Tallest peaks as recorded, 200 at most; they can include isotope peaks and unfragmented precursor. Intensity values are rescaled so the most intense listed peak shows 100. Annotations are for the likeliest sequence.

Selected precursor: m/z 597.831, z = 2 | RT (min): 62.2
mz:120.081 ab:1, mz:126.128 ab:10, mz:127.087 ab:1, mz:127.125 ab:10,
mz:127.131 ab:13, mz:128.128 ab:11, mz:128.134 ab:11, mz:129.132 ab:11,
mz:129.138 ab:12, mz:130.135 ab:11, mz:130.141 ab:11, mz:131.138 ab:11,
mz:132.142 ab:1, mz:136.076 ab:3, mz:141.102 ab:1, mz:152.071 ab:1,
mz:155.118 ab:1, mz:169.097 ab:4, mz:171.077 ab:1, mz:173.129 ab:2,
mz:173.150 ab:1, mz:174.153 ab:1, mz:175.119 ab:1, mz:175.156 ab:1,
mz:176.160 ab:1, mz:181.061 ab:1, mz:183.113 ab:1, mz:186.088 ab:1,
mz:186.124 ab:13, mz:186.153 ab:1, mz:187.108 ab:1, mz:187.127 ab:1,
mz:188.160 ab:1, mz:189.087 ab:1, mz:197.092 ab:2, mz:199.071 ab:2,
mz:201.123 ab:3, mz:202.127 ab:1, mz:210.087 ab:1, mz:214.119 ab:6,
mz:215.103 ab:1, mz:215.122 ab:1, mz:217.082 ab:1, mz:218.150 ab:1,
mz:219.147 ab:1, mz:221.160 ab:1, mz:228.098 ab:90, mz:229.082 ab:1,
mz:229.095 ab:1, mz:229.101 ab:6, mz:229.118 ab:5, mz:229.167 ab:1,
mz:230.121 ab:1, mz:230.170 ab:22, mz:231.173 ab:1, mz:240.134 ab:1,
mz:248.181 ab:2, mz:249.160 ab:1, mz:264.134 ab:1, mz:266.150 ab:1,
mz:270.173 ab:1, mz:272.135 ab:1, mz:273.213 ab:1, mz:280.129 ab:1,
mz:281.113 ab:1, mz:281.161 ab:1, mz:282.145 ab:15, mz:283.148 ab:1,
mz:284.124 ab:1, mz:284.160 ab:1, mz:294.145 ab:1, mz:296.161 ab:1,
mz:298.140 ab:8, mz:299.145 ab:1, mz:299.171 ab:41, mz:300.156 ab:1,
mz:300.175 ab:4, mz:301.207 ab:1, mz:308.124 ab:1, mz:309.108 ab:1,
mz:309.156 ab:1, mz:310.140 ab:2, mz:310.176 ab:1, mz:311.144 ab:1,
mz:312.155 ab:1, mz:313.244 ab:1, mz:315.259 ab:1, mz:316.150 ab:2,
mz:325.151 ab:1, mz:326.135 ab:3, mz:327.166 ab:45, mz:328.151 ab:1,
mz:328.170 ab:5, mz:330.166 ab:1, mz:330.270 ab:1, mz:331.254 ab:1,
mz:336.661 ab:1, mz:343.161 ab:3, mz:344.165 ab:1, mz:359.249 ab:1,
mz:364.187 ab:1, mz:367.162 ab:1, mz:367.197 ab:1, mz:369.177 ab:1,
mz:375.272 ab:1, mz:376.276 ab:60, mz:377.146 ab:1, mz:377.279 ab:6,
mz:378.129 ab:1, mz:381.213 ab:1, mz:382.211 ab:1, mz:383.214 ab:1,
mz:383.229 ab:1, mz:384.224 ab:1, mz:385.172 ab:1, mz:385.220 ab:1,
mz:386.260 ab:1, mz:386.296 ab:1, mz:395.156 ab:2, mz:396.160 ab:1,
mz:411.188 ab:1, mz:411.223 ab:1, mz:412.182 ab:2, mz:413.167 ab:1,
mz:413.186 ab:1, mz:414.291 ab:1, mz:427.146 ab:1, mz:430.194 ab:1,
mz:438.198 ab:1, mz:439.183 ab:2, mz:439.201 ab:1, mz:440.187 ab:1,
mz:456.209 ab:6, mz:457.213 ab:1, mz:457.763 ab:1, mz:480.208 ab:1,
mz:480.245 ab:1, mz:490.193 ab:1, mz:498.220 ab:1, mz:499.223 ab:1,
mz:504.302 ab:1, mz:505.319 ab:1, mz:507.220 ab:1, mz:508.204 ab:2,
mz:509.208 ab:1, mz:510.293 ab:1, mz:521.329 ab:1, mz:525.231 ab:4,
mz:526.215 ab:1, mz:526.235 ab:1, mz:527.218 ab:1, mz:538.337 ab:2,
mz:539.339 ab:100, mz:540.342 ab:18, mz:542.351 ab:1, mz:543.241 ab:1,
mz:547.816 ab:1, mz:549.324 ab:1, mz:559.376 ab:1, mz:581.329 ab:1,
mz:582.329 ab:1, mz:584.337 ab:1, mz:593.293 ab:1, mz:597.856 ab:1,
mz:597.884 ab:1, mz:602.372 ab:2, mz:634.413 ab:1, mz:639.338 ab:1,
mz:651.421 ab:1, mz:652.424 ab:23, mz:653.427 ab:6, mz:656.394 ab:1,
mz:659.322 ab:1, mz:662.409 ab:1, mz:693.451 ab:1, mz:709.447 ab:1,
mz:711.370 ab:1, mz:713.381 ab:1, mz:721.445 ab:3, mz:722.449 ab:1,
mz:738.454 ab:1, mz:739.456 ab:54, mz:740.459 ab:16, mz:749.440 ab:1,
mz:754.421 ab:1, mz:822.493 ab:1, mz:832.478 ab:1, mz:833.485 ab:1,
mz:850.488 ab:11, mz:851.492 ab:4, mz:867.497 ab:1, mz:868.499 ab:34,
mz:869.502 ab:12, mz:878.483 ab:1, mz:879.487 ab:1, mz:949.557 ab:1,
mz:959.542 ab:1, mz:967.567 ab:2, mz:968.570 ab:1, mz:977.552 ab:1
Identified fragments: 376.276 y(1), 539.339 y(2), 652.424 y(3), 739.456 y(4), 868.499 y(5), 967.567 y(6), 228.098 b(2), 327.166 b(3), 456.209 b(4), 543.241 b(5), 359.249 y(1)-NH3, 521.329 y(2)-H2O, 634.413 y(3)-H2O, 721.445 y(4)-H2O, 850.488 y(5)-H2O, 949.557 y(6)-H2O, 210.087 b(2)-H2O, 309.156 b(3)-H2O, 310.140 b(3)-NH3, 438.198 b(4)-H2O, 439.183 b(4)-NH3, 525.231 b(5)-H2O, 526.215 b(5)-NH3, 299.171 a(3), 173.129 int(SL-CO), 183.113 int(SL-H2O), 186.124 int(NV-CO), 189.087 int(ES-CO), 199.071 int(ES-H2O), 201.123 int(SL), 214.119 int(NV), 217.082 int(ES), 229.118 int(VE), 298.140 int(VES-H2O), 312.155 int(ESL-H2O), 316.150 int(VES), 325.151 int(NVE-H2O), 330.166 int(ESL), 343.161 int(NVE), 364.187 int(SLY), 430.194 int(NVES), 136.076 imm(Y), 230.170 whole tag, 126.128 tag reporter, 127.125 tag reporter, 127.131 tag reporter, 128.128 tag reporter, 128.134 tag reporter, 129.132 tag reporter, 129.138 tag reporter, 130.135 tag reporter, 130.141 tag reporter, 131.138 tag reporter, 132.142 tag reporter iso1, 187.127 int(NV-CO) iso1, 202.127 int(SL) iso1, 215.122 int(NV) iso1, 229.101 b(2) iso1, 230.121 int(VE) iso1, 231.173 whole tag iso1, 299.145 int(VES-H2O) iso1, 300.175 a(3) iso1, 311.144 b(3)-NH3 iso1, 328.170 b(3) iso1, 344.165 int(NVE) iso1, 377.279 y(1) iso1, 439.201 b(4)-H2O iso1, 440.187 b(4)-NH3 iso1, 457.213 b(4) iso1, 526.235 b(5)-H2O iso1, 527.218 b(5)-NH3 iso1, 540.342 y(2) iso1, 653.427 y(3) iso1, 722.449 y(4)-H2O iso1, 740.459 y(4) iso1, 851.492 y(5)-H2O iso1, 869.502 y(5) iso1, 968.570 y(6) iso1
Suggested sequence: [Acetyl]-ANVESLYK[TMT6plex] [confident]
Modified residues: acetylation on the N-terminus and a TMT 6/10/11-plex tag on K8
Elemental formula: C51[13C]4H88N11[15N]O17
Calculated monoisotopic mass: 1193.6495 Da
Bonds covered: 6 of 7
Protein: 26S proteasome non-ATPase regulatory subunit 8 (Rpn12, Q9V436)
Position in protein: 2-9
Species: Drosophila melanogaster

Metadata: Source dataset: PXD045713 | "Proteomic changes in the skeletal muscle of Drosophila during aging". Organism of origin: Drosophila melanogaster. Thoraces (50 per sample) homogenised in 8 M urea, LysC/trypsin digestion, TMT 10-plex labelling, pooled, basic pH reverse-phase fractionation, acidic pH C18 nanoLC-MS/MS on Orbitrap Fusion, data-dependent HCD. Digestion enzyme: trypsin. Data were collected with HCD fragmentation on Orbitrap Fusion.